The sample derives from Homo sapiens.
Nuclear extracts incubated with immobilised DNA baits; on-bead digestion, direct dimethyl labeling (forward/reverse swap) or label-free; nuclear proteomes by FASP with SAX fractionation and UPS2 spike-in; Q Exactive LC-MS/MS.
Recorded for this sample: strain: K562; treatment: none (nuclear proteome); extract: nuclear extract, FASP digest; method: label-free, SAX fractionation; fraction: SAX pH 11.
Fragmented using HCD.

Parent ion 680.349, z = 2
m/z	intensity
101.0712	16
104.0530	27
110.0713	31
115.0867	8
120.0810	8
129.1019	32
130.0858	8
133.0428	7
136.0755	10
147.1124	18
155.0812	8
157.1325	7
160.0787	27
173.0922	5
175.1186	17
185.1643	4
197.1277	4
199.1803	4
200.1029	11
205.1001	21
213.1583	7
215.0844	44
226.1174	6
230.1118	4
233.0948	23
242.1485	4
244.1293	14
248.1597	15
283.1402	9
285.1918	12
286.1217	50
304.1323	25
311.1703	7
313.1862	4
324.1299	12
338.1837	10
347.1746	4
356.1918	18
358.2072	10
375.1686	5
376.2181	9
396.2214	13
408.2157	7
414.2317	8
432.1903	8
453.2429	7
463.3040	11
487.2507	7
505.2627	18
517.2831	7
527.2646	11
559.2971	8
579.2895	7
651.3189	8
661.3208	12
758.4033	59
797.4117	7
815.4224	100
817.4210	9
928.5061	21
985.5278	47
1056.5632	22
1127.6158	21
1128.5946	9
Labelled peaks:
147.11	y1 +K
248.16	y2 +T
376.22	y3 +Q
505.26	y4 +E
758.40	y7 +PGV
815.42	y8 +G
408.22	y8 2+
928.51	y9 +L
985.53	y10 +G
1056.56	y11 +A
233.09	b2 +MT
304.13	b3 +A
375.17	b4 +A
432.19	b5 +G
129.10	y1-H2O
130.09	y1-NH3
358.21	y3-H2O
487.25	y4-H2O
797.41	y8-H2O
215.08	b2-H2O
286.12	b3-H2O
527.26	b6-H2O
205.10	a2
347.17	a4
155.08	int(GP)
173.09	int(TA)
200.10	int(AAG)
226.12	int(TAA-H2O)
230.11	int(QT)
242.15	int(AGL)
244.13	int(TAA)
311.17	int(GPGV)
313.19	int(AAGL)
101.07	imm(Q)
104.05	imm(M)
Ranked matches: {"MTAAGLGPGVEQTK": "secure, 99%"}
Mods: none; Molecular formula: C57H98N16O20S; Cleavages seen: 10 of 13; Organism: Homo sapiens; Observed mass: 1358.683 Da